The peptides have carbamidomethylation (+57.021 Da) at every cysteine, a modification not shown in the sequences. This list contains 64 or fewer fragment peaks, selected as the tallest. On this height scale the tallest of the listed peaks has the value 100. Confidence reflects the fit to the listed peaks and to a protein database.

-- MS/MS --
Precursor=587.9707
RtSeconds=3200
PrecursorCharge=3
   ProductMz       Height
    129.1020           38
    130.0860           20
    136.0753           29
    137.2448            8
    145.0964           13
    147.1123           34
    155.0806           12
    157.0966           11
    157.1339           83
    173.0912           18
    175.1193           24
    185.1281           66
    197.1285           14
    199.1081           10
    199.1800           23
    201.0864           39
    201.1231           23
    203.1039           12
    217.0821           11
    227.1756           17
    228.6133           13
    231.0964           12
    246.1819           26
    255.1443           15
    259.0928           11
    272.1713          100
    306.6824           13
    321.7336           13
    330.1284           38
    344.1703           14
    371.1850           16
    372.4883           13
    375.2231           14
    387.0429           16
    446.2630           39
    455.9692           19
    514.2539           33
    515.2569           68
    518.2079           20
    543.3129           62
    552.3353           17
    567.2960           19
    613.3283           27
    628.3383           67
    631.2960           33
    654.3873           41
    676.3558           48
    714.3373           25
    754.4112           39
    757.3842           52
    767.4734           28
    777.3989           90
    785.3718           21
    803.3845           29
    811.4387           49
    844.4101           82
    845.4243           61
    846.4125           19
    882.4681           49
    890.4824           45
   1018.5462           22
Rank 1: ALAEEVMQLTTEAEVK
Confidence in the match: 99%
Elemental formula: C75H128N18O28S; Theoretical neutral mass: 1760.8866 Da; Share of listed intensity explained: 32%; Backbone bonds with an ion: 11 of 15; Protein's organism: Anaerostipes caccae; Neutral mass: 1760.890 Da
Fragment matches:
y7 777.3989
a2 157.1339
b2 185.1281
y6 676.3558
y8 890.4824
y4 446.2630
y1-H2O 129.1020
int(AEE) 330.1284
y1 147.1123
b5 514.2539
b6 613.3283
y2 246.1819
y9 1018.5462
y1-NH3 130.0860
y3 375.2231
Likely co-fragmented peptide: M[Oxidation]PCLITALSELNEPR (3+), giving y1 175.1193, y2 272.1713, y4 515.2569, b4 518.2079, b5 631.2960, y6 757.3842, b7 803.3845

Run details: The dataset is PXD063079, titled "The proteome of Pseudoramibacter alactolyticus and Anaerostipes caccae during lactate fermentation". The study's record names Anaerostipes caccae and Pseudoramibacter alactolyticus. Sample details: material: cells; time: mid-exponential phase. Digestion enzyme: trypsin. Peptides were fragmented with HCD and the spectra were recorded on Q Exactive.